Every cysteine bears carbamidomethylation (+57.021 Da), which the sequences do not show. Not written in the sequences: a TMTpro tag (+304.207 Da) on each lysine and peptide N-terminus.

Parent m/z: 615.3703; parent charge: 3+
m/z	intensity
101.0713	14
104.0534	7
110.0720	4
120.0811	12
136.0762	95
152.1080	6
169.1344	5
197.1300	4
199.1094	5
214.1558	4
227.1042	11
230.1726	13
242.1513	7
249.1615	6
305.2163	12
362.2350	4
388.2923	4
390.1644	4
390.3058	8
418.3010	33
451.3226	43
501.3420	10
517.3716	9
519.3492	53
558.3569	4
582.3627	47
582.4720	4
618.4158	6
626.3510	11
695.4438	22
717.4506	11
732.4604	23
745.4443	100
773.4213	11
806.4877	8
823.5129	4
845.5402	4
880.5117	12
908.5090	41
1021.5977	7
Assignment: LTPEYLQLMK
Match probability: 99%
Modifications: only the fixed ones | Molecular formula: C73[13C]14H144N14[15N]4O22S | Intensity explained: 81% | Bond coverage: 8 of 9 | Organism: Mus musculus | Neutral mass: 1843.089 Da | Order not shown by the fragments: P3-E4
Fragment annotation:
- 101.0713: immonium Q
- 104.0534: immonium M
- 136.0762: immonium Y
- 199.1094: internal TP
- 214.1558: internal LQ-CO
- 227.1042: internal PE
- 242.1513: internal LQ
- 305.2163: whole tag
- 390.3058: a1
- 418.3010: b1
- 451.3226: y1
- 501.3420: b2-H2O
- 519.3492: b2
- 582.3627: y2
- 695.4438: y3
- 717.4506: a4
- 745.4443: b4
- 806.4877: y4-NH3
- 823.5129: y4
- 880.5117: a5
- 908.5090: b5
- 1021.5977: b6

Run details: In terms of species, the sample is from Mus musculus. Conditions of this sample: material: medial prefrontal cortex. The protein sample was treated with trypsin for digestion. Data were collected on Orbitrap Fusion Lumos.